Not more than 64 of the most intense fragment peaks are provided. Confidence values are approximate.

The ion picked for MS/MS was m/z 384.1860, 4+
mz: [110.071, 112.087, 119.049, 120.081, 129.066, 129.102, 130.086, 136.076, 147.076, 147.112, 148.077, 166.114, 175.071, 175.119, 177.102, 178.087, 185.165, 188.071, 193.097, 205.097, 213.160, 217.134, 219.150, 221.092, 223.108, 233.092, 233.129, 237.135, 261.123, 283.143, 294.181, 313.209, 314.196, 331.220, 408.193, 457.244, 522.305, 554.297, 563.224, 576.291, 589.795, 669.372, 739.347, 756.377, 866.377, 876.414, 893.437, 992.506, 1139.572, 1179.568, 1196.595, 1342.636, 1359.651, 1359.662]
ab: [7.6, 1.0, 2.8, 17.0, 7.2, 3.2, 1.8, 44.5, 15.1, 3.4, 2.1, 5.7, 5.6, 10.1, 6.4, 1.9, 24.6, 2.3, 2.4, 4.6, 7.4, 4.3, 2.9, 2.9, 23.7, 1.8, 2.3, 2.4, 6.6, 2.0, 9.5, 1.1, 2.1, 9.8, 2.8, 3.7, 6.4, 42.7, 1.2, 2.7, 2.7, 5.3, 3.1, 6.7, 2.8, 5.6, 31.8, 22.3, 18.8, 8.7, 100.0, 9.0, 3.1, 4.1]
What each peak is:
  175.12 y1 +R
  331.22 y2 +R
  166.11 y2^2
  756.38 y5 +YFD
  893.44 y6 +H
  992.51 y7 +V
  1139.57 y8 +F
  1196.60 y9 +G
  1359.66 y10 +Y
  175.07 b2 +SS
  313.21 y2-H2O
  314.20 y2-NH3
  576.29 y4-NH3
  739.35 y5-NH3
  876.41 y6-NH3
  1179.57 y9-NH3
  589.80 y9-H2O^2
  1342.64 y10-NH3
  147.08 a2
  177.10 int. GF-CO
  193.10 int. YG-CO
  205.10 int. GF
  221.09 int. YG
  237.14 int. VH
  563.22 int. HYFD
  110.07 immonium H
  112.09 immonium R-NH3
  120.08 immonium F
  136.08 immonium Y
Rank 1: SSYGFVHYFDRR (prob. 99%)
Error: -0.8 ppm
Cleavages seen: 8 of 11

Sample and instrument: The material is from Arabidopsis thaliana. Sample details: strain: Col-0; material: root; treatment: biotin 150 µM, 1 h; extract: streptavidin pull-down of biotinylated proteins. The digesting enzyme was trypsin. Note that the instrument was Q Exactive HF. Fragment peaks have been charge-reduced to 1+ wherever their charge could be determined.